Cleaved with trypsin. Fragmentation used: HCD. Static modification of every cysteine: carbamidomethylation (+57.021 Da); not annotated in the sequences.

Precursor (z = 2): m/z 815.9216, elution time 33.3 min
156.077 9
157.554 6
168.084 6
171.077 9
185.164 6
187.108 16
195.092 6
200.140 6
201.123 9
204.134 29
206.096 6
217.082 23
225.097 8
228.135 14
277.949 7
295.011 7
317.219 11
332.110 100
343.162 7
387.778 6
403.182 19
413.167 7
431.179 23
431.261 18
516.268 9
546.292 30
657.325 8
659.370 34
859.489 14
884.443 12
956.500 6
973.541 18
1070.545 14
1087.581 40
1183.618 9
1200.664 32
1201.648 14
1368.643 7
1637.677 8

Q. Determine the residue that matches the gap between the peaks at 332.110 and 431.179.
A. gap=99.069; residue=valine (V); residue mass=99.068

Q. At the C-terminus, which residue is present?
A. Lysine (K)

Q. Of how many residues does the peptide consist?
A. Length: 15 residues.

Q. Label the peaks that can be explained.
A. y2 +GK at 204.134, y3 +I at 317.219, y4 +N at 431.261, y5 +D at 546.292, y6 +I at 659.370, y8 +SI at 859.489, y9 +N at 973.541, y10 +N at 1087.581, y11 +L at 1200.664, b2 +TD at 217.082, b3 +D at 332.110, b4 +V at 431.179, y2-17 at 187.108, y9-17 at 956.500, y10-17 at 1070.545, y11-17 at 1183.618, b4-18 at 413.167, a4 at 403.182, int LN-28 at 200.140, int SI at 201.123, int LN at 228.135, int IDN at 343.162

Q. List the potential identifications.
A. TDDVLNNSIIDNIGK
Conf.: 0.99

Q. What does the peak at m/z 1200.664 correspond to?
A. The signal at m/z 1200.664 is annotated y11: the last 11 residues (LNNSIIDNIGK), charge 1+.

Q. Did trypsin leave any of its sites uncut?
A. Count: 0.

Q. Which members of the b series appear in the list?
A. b2, b3 and b4.

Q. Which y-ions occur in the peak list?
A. y2, y3, y4, y5, y6, y8, y9, y10 and y11.